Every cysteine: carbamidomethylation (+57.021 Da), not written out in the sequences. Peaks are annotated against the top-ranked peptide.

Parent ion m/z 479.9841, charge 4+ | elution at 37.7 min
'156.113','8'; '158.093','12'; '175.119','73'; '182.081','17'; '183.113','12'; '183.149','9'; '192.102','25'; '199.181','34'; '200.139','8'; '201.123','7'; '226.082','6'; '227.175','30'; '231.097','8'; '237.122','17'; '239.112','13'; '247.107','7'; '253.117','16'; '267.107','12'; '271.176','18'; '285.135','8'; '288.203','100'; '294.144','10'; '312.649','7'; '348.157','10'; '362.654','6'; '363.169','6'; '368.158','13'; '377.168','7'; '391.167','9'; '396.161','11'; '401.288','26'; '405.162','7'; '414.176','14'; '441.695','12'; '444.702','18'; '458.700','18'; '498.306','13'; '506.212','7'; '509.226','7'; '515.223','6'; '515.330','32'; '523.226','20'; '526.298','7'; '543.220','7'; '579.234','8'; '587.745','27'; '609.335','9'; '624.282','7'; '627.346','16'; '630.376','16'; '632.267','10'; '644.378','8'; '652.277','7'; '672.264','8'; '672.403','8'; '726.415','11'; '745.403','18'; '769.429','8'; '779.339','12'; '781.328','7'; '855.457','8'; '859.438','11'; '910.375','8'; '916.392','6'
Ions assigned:
- y1 +R, 175.119
- y2 +I, 288.203
- y3 +I, 401.288
- y4 +N, 515.330
- y5 +E, 644.378
- b5, 632.267
- b6 +F, 779.339
- b7 +H, 916.392
- b7 2+, 458.700
- b8 2+ +E, 523.226
- b9 2+ +E, 587.745
- b12 3+ +VEN, 506.212
- y1-NH3, 158.093
- y2-NH3, 271.176
- y4-NH3, 498.306
- y5-NH3, 627.346
- y6-NH3, 726.415
- y7-NH3, 855.457
- b2-H2O, 247.107
- b3-H2O, 348.157
- a2, 237.122
- internal II-CO, 199.181
- internal II, 227.175
- internal TH, 239.112
- internal HE, 267.107
- internal FH, 285.135
- internal THE, 368.158
- internal HEF, 414.176
- internal THEF, 515.223
- internal EFHE, 543.220
Likeliest peptide: YTTHEFHEEVENIIR (near certain)
Modified residues: none
Protein: Cytochrome b-c1 complex subunit 2, mitochondrial (MMYC01_202011, A0A175WDA3)
Location: 146-160
Stretches of unproven order: Y1-E5

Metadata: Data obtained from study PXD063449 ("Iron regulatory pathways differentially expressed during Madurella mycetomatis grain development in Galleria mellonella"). Material from Madurella mycetomatis was analysed. Sample details: strain: MM55; material: mycelia; treatment: iron limitation; time: 7 days; medium: iron-deplete yeast nitrogen base with glucose and glutamine, pH 6.5; extract: SDS lysate, FASP tryptic digest. Digestion enzyme: trypsin. Which instrument and fragmentation? Q Exactive and HCD.